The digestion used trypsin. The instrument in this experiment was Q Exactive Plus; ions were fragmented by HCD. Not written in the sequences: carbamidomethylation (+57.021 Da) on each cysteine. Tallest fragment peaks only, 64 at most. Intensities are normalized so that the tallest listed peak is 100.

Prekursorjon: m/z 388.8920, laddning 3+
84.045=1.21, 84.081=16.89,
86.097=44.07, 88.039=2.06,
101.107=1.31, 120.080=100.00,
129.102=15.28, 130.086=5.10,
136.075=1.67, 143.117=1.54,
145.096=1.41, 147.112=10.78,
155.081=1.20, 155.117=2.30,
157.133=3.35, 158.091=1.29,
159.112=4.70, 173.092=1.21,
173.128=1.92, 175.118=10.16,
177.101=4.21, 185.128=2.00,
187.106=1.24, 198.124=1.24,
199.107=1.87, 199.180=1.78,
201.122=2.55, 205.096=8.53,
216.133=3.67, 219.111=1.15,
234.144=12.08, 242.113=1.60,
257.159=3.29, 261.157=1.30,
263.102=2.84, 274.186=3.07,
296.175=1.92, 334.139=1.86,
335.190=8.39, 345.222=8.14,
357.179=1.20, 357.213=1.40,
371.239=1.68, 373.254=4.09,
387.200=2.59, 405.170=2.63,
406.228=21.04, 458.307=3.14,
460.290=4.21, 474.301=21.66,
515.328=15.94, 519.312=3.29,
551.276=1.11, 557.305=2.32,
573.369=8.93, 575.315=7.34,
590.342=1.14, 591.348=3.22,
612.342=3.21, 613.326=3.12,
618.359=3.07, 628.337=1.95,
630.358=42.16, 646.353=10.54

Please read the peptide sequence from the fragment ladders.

The precursor is at m/z 388.8920, its charge is 3+, and its neutral mass is 1163.654 Da.

y series (read from the C-terminus; start 19.018, water plus a proton):
y1 147.112: +128.094 = K
y2 234.144: +87.032 = S
y3 335.190: +101.046 = T
y4 406.228: +71.038 = A
y5 519.312: +113.084 = L/I
y6 590.342: +71.030 = A
Gap between the last y ion and the whole peptide (MH+): 574.32 = an open gap

b ladder, starting at 1.007 for a proton, read from the N-terminus:
b(n) 460.290: +459.283 = an open gap
b(n) 575.315: +115.025 = D
b(n) 646.353: +71.038 = A

What the steps support is <459.283>DALATSK; they leave the rest open. L stands for leucine or isoleucine, which have the same mass.

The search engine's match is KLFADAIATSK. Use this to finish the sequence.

459.283: KLFA, 459.285 by calculation
Total: 1163.655 Da calculated, 1163.654 Da from the precursor.

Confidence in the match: 99%
Interpreted peaks:
84.081: immonium K-17
86.097: immonium L/I
88.039: immonium D
101.107: a1
120.080: immonium F
129.102: y1-18
130.086: y1-17
145.096: int AT-28
147.112: y1
155.081: int AT-18
157.133: int AI-28
173.092: int AT
185.128: int AI
216.133: y2-18
219.111: int FA
234.144: y2
261.157: int LF
334.139: int FAD
335.190: y3
357.213: int AIAT
371.239: b3-18
406.228: y4
460.290: b4
519.312: y5
557.305: b5-18
575.315: b5
590.342: y6
618.359: a6
628.337: b6-18
646.353: b6